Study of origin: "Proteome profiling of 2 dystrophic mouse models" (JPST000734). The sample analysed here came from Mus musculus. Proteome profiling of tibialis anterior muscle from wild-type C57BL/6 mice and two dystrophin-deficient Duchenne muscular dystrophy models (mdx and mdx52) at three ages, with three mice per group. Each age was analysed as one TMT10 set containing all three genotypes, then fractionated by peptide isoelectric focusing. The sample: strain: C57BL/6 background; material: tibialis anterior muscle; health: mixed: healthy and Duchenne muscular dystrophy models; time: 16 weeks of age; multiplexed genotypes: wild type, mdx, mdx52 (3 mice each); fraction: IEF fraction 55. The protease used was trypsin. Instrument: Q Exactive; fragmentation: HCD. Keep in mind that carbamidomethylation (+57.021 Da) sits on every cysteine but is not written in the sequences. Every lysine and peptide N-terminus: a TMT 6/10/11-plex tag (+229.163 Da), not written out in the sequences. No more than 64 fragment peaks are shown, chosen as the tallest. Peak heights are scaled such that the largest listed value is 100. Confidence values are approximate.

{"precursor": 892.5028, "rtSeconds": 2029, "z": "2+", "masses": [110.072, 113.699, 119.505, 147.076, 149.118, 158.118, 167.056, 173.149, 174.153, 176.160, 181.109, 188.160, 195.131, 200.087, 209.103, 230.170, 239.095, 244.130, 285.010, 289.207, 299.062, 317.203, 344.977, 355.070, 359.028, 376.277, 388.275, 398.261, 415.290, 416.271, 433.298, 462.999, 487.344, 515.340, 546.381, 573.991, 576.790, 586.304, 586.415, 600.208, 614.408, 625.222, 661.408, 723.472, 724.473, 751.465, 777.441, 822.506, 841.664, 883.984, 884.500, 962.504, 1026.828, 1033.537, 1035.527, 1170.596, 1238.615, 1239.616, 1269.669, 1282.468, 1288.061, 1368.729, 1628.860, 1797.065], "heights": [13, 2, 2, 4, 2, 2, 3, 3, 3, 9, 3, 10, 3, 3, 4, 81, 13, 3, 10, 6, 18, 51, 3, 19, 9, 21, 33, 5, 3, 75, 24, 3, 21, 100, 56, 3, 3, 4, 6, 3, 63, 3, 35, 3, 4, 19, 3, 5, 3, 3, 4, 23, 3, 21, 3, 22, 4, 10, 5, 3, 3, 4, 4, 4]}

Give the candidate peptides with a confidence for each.
SVVVHAGEDDLGK (99%)

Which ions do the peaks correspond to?
110.072 H immonium, 181.109 int HA-CO, 209.103 int HA, 230.170 intact tag, 289.207 a1, 317.203 b1, 376.277 y1, 388.275 a2, 398.261 b2-H2O, 415.290 y2-H2O, 416.271 b2, 433.298 y2, 487.344 a3, 515.340 b3, 546.381 y3, 586.415 a4, 614.408 b4, 661.408 y4, 723.472 a5, 751.465 b5, 822.506 b6, 883.984 p-NH3++, 962.504 y7, 1033.537 y8, 1170.596 y9, 1238.615 b10, 1269.669 y10, 1368.729 y11

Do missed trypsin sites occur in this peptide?
Missed cleavages: none.

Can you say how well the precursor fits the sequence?
m/z (calc) = 892.5014; error = +1.6 ppm.